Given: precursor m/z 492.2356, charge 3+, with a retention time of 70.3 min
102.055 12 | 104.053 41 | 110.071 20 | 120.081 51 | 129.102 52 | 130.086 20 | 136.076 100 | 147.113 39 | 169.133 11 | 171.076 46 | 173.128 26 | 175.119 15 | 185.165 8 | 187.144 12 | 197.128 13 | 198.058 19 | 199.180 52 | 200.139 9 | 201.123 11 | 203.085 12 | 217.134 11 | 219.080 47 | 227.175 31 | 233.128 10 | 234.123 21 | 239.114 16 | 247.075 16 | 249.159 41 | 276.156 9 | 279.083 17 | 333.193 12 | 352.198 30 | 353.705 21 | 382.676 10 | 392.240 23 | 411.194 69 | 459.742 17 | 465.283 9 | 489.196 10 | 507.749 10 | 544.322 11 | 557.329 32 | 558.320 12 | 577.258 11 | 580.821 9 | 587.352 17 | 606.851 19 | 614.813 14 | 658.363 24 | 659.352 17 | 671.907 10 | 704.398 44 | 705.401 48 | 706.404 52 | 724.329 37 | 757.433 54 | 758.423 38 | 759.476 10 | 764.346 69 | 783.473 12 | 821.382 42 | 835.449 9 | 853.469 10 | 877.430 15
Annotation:
- 147.113: y1 +K
- 276.156: y2 +E
- 764.346: y6
- 382.676: y6^2+
- 877.430: y7 +I
- 507.749: y8^2+ +H
- 614.813: y10^2+ +IT
- 247.075: b2 +DM
- 129.102: y1-18
- 130.086: y1-17
- 219.080: a2
- 352.198: int. ITH
- 465.283: int. ITHI
- 489.196: int. PFDE
- 102.055: imm(E)
- 104.053: imm(M)
- 110.071: imm(H)
- 120.081: imm(F)
Candidate peptides:
  DMITHIPFDEEK: firm, 99%
Modified residues: none
Monoisotopic mass: 1473.6810 Da
Error: +2.7 ppm
Explained intensity: 29%
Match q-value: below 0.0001
Precursor neutral mass: 1473.685 Da
Residues whose order the peaks leave open: D1-M2, I3-T4, P7-E10

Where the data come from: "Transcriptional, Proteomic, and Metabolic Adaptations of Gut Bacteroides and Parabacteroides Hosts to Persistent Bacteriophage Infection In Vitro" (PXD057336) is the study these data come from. Proteins were subjected to digestion with trypsin. Fragment spectra were generated by HCD and measured on Orbitrap Exploris 480.